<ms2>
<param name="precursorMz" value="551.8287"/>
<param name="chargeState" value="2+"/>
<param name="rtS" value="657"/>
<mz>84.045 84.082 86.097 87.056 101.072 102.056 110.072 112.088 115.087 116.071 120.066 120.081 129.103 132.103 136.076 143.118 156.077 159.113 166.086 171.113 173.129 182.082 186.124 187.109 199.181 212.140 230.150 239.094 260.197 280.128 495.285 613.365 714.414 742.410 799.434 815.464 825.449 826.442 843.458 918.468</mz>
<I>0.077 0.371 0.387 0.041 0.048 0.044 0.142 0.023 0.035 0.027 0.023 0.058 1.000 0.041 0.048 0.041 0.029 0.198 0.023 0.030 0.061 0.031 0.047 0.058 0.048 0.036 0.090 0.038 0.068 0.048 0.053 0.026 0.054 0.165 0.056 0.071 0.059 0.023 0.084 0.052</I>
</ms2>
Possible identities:
#1 IIRETETKL (secure)
PTMs: none; Precursor mass error: +3.1 ppm; Share of listed intensity explained: 41%; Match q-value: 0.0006; Protein match: Putative Type IV pili biogenesis protein PilQ (NITMOv2_1246, A0A0K2G9X9); Position in protein: 370-378; Taxon: Nitrospira moscoviensis
Peaks accounted for: 132.103 is y1; 260.197 is y2; 495.285 is y8(2+); 613.365 is b5; 742.410 is b6; 843.458 is b7; 825.449 is b7-H2O; 199.181 is a2; 714.414 is a6; 815.464 is a7; 84.045 is E-H2O immonium; 84.082 is K-NH3 immonium; 86.097 is L/I immonium; 102.056 is E immonium; 112.088 is R-NH3 immonium

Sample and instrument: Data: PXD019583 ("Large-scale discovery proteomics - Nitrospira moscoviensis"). Source species: Nitrospira moscoviensis. Sample conditions: strain: M-1; genome: NZ_CP011801.1; material: cells; medium: NOB mineral salts medium with nitrite; setting: membrane bioreactor, steady state; extract: membrane protein fraction (DDM solubilised). Enzymatic digestion was performed using chymotrypsin. Spectrometer: Q Exactive.